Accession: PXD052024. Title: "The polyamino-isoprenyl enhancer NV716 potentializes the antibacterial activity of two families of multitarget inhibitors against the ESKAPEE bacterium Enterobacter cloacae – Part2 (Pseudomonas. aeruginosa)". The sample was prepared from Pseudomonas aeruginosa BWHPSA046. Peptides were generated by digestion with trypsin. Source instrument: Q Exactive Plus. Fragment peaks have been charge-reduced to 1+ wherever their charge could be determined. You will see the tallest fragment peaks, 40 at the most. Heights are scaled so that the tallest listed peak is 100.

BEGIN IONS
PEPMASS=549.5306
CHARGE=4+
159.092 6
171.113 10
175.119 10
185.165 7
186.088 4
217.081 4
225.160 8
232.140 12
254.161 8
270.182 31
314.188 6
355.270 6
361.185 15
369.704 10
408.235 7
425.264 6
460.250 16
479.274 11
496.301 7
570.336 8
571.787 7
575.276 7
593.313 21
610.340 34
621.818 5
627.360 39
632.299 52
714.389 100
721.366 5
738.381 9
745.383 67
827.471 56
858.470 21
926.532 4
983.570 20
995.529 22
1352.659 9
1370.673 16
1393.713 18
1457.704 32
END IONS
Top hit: RPK(carb)ANQSEVM(ox)HIIGDVEGR (0.55); alternatively (carb)-RPKANQSEVM(ox)HIIGDVEGR (0.30)
Taxon: Pseudomonas aeruginosa
Peak labels under the best match: 171.113 is int IG | 175.119 is y1 | 186.088 is int AN | 217.081 is int SE | 232.140 is y2 | 254.161 is b2 | 361.185 is y3 | 369.704 is b6^2 | 408.235 is b3-NH3 | 425.264 is b3 | 460.250 is y4 | 479.274 is b4-NH3 | 496.301 is b4 | 571.787 is y10^2 | 575.276 is y5 | 593.313 is b5-NH3 | 610.340 is b5 | 632.299 is y6 | 721.366 is b6-NH3 | 745.383 is y7 | 858.470 is y8 | 995.529 is y9 | 1352.659 is y12-H2O | 1370.673 is y12 | 1393.713 is y13-CH4SO | 1457.704 is y13